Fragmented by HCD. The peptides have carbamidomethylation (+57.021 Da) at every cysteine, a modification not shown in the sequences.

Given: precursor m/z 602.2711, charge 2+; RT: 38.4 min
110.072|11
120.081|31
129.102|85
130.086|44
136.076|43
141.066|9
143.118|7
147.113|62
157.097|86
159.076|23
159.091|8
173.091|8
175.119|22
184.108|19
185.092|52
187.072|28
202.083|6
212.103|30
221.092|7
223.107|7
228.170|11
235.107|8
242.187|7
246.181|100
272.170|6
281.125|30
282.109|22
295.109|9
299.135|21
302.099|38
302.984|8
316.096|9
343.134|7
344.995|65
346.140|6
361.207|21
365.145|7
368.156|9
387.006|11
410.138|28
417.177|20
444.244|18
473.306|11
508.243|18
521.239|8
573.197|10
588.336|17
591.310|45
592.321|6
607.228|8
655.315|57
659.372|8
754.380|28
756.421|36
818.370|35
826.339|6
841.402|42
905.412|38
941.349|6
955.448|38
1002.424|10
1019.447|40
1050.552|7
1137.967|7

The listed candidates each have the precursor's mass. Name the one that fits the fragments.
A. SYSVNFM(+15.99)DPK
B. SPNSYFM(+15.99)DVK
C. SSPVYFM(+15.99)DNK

B = SPNSYFM(+15.99)DVK.

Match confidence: 99%
Marked peaks: 246.181 -> y2+, 157.097 -> a2+, 129.102 -> y1-H2O+, 147.113 -> y1+, 655.315 -> y5+, 185.092 -> b2+, 591.310 -> y5-CH4SO+, 130.086 -> y1-NH3+, 136.076 -> Y immonium, 1019.447 -> y8+, 905.412 -> y7+, 955.448 -> y8-CH4SO+, 818.370 -> y6+, 120.081 -> F immonium, 212.103 -> internal PN, 281.125 -> b3-H2O+, 754.380 -> y6-CH4SO+, 410.138 -> internal FM(+15.99)D, 282.109 -> b3-NH3+, 299.135 -> b3+, 361.207 -> y3+, 184.108 -> internal PN-CO, 444.244 -> y4-CH4SO+, 508.243 -> y4+, 228.170 -> y2-H2O+, 1002.424 -> y8-NH3+, 368.156 -> b4-H2O+, 295.109 -> internal FM(+15.99), 365.145 -> internal NSY, 202.083 -> internal NS